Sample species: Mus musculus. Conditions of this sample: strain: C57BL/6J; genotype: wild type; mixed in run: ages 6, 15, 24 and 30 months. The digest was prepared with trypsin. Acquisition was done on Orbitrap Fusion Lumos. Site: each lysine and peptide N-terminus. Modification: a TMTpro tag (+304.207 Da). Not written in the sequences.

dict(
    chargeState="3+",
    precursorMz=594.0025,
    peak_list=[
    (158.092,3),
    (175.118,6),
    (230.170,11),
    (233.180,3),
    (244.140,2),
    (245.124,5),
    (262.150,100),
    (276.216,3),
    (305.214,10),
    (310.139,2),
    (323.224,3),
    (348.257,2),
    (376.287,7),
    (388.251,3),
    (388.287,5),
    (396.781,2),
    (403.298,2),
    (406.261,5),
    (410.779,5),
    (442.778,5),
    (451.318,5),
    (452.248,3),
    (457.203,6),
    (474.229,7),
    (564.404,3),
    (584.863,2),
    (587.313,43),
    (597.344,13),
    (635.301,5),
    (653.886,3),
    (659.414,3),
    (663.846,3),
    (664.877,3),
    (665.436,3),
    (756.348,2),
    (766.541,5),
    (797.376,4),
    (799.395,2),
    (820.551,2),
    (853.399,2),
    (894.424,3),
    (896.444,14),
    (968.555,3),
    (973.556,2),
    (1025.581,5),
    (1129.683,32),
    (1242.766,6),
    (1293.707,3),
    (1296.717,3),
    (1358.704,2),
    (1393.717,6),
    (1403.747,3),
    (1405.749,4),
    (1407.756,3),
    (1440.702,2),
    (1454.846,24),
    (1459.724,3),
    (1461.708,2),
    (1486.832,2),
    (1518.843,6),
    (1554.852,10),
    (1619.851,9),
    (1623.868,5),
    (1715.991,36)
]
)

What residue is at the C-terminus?
R, arginine.

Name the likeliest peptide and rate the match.
M(ox)KPPDIPDSR (confident, 99%)

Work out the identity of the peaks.
262.150: y2, 587.313: y5, 1129.683: b5-CH4SO, 1454.846: b8-CH4SO, 896.444: y8, 597.344: b5²⁺, 305.214: tag ion, 474.229: y4, 1242.766: b6-CH4SO, 1518.843: b8, 175.118: y1, 457.203: y4-NH3, 442.778: b2²⁺, 245.124: y2-NH3, 635.301: internal PPDIPD, 653.886: b6²⁺, 664.877: y9²⁺, 158.092: y1-NH3, 452.248: b1, 799.395: y7, 244.140: y2-H2O, 820.551: b2-CH4SO, 310.139: internal PPD

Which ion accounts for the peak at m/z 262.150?
The peak at m/z 262.150 comes from y2, that is, the last 2 residues (SR), charge 1+.

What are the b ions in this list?
b1, b2, b5, b6 and b8.

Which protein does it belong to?
Titin (Ttn, A2ASS6), residues 9820 to 9829.

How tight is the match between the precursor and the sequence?
Error +0.6 ppm vs. calculated m/z 594.0021.